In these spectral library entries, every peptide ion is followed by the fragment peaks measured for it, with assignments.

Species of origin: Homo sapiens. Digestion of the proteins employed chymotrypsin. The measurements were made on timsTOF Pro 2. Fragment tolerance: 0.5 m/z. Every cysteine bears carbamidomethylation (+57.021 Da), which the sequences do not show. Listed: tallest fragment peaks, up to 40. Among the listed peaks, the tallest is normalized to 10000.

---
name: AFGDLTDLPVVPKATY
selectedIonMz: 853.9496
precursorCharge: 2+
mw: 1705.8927
mz: [283.16, 297.22, 391.19, 476.28, 482.28, 504.27, 571.30, 579.34, 580.34, 592.40, 605.32, 606.32, 625.36, 678.40, 702.33, 720.33, 721.34, 722.35, 745.41, 763.43, 768.41, 805.42, 806.42, 815.40, 833.41, 834.42, 835.41, 844.95, 845.45, 845.96, 874.51, 875.51, 876.52, 929.51, 930.50, 987.58, 1029.52, 1102.59, 1128.58, 1129.58]
y: [925, 725, 1439, 1416, 505, 1233, 498, 10000, 3906, 511, 1053, 820, 715, 1796, 586, 1630, 786, 756, 532, 630, 573, 701, 549, 983, 4824, 1779, 596, 1240, 708, 603, 9331, 3994, 854, 651, 861, 630, 779, 776, 1348, 877]
ion: ["y(2)", null, "b(4)", "a(5)", "y(4)", "b(5)", null, "y(5)", "y(5) M+1", null, "b(6)", null, null, "y(6)", "b(7)-H2O", "b(7)", "b(7) M+1", null, null, "b(15)^2+", null, "a(8)", null, "b(8)-H2O", "b(8)", "b(8) M+1", null, "parent-H2O^2+", null, null, "y(8)", "y(8) M+1", null, null, "b(9)", "y(9)", "b(10)", "y(10)", "b(11)", "b(11) M+1"]
Confidence in the match: confident